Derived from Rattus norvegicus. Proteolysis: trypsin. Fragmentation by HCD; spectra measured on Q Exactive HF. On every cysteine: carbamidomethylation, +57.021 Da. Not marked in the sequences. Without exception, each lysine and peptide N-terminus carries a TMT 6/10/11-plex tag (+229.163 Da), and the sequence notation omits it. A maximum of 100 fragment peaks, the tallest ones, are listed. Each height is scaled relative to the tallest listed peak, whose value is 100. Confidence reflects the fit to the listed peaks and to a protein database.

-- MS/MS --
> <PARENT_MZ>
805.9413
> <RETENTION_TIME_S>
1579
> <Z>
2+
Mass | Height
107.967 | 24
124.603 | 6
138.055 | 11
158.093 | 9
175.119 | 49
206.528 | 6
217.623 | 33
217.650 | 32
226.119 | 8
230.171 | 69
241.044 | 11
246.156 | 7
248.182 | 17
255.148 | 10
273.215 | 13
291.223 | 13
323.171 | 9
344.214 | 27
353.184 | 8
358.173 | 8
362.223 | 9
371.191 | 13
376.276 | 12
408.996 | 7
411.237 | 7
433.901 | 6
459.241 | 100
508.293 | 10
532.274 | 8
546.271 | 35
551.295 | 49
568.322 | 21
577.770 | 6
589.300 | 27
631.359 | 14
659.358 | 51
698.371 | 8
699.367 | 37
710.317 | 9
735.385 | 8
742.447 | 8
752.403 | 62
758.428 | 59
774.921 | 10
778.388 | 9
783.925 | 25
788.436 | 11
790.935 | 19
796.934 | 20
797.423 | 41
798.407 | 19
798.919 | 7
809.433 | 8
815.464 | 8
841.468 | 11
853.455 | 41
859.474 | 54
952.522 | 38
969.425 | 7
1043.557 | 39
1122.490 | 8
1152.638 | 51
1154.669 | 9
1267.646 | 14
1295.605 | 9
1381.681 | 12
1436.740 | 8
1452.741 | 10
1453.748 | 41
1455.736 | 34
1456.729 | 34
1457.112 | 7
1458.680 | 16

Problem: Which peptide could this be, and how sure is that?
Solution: NDSIVTPSPPQAR
Match confidence: 99%

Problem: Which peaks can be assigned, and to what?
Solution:
y_1-NH3	158.093
y_1	175.119
PQ internal	226.119
cleaved tag	230.171
y_2	246.156
PPQ internal	323.171
b_1	344.214
b_2	459.241
b_3	546.271
y_5-NH3	551.295
y_5	568.322
a_4	631.359
b_4	659.358
y_7-NH3	735.385
y_7	752.403
b_5	758.428
p-H2O++	796.934
p-NH3++	797.423
b_6-H2O	841.468
y_8	853.455
b_6	859.474
y_9	952.522
b_8	1043.557
y_11	1152.638